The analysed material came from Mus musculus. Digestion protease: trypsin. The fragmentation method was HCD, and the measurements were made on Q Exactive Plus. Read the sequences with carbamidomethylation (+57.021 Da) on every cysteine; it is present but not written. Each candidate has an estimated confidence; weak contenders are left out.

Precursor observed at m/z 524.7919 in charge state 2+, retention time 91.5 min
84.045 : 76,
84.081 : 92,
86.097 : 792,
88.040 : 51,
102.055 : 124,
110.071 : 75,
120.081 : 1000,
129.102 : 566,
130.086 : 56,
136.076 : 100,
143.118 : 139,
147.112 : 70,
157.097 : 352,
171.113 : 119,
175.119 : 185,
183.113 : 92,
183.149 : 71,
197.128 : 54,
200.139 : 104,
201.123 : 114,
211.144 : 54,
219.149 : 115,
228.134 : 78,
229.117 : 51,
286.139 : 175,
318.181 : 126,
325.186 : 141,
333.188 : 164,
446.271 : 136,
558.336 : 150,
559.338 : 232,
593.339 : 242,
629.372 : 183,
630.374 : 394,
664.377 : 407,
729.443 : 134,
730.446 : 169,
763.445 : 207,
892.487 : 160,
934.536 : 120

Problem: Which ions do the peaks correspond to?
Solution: y1 = 175.119, y3 = 333.188, y4 = 446.271, y5 = 593.339, y6 = 664.377, y7 = 763.445, y8 = 892.487, b2 = 157.097, b3 = 286.139, a2 = 129.102, int. VA-CO = 143.118, int. VA = 171.113, int. VE-CO = 201.123, int. VE = 229.117, int. VAF = 318.181, Imm-E-H2O = 84.045, Imm-L/I = 86.097, Imm-E = 102.055, Imm-F = 120.081

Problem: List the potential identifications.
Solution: GVEVAFLGTR (confident, 99%)

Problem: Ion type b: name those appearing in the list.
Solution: b2 and b3.

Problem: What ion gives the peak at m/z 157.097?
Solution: The signal at m/z 157.097 corresponds to b2, namely the first 2 residues (GV), charge 1+.

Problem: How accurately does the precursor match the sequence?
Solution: Referenced to the computed m/z of 524.7929, the error is -2.0 ppm.

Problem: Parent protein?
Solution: Voltage-dependent calcium channel subunit alpha-2/delta-3 (Cacna2d3, Q9Z1L5), residues 722 to 731.